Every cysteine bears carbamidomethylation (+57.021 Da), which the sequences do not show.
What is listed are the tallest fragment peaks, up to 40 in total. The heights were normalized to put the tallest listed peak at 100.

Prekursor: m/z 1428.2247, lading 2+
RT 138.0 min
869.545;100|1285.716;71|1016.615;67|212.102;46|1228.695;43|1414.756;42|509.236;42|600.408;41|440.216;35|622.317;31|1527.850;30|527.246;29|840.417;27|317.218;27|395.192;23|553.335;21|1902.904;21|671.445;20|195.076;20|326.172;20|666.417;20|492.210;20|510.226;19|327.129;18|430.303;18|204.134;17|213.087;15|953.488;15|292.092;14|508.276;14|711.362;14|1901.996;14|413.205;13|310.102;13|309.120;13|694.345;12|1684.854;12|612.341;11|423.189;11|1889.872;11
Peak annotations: y2 +GK 204.134 | y3 +L 317.218 | y4 +I 430.303 | y6 +GL 600.408 | y7 +A 671.445 | y9 +PT 869.545 | y10 +F 1016.615 | y12 +PD 1228.695 | y13 +G 1285.716 | y14 +E 1414.756 | y15 +I 1527.850 | b2 +NP 212.102 | b3 +D 327.129 | b4 +I 440.216 | b5 +S 527.246 | b7 +IA 711.362 | b8 +E 840.417 | b9 +L 953.488 | b2-NH3 195.076 | b3-H2O 309.120 | b3-NH3 310.102 | b4-NH3 423.189 | b5-H2O 509.236 | b6-H2O 622.317 | b7-NH3 694.345 | int PD 213.087 | int PDI 326.172 | int PDIS 413.205 | int PTAGLI 553.335
Leading candidate: NPDISIAELMEDIEGPDFPTAGLILGK [very high]
Formula: C127H203N29O43S | Order not fixed by the main ion series: N1-P2, I6-A7, M10-D12, P16-D17, P19-T20, G22-L23, G26-K27

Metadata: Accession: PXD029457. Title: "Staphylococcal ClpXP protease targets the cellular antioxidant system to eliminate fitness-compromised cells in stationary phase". The sample was obtained from Staphylococcus aureus. The digesting enzyme was trypsin. Mass spectrometer: Orbitrap Fusion Lumos.